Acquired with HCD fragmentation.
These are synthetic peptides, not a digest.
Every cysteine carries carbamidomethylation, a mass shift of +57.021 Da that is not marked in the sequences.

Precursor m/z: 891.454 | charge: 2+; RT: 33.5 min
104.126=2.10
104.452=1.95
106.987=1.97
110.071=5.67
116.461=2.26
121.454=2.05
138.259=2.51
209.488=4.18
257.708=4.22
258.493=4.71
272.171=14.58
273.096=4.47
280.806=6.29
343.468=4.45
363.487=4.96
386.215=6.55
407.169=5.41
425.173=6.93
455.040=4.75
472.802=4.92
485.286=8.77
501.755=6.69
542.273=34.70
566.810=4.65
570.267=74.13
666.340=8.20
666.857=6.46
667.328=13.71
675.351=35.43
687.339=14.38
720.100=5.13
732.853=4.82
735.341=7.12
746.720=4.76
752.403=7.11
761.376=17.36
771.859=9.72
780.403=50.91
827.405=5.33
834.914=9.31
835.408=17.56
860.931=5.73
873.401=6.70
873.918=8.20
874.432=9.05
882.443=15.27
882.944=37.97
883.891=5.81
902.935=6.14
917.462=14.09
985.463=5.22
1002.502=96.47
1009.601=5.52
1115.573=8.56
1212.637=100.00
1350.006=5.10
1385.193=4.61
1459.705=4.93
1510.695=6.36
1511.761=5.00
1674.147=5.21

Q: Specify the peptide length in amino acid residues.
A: 15 residues in total.

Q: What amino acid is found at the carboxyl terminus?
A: Arginine, R.

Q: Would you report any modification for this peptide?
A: Modifications to report: none.

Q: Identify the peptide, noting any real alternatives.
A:
- IFGDHPIPQYEVNPR - 99%

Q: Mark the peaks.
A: 272.171 [y2] | 386.215 [y3] | 485.286 [y4] | 1002.502 [y8] | 501.755 [y8^2] | 1115.573 [y9] | 1212.637 [y10] | 675.351 [y11^2] | 761.376 [y13^2] | 834.914 [y14^2] | 570.267 [b5] | 780.403 [b7] | 666.340 [y11-H2O^2] | 542.273 [a5] | 882.443 [prec-H2O^2] | 882.944 [prec-NH3^2] | 407.169 [int GDHP] | 110.071 [H immonium] | 835.408 [y14^2 isotope]

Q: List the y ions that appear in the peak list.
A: y2, y3, y4, y8, y9, y10, y11, y13 and y14.

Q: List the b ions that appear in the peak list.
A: b5 and b7.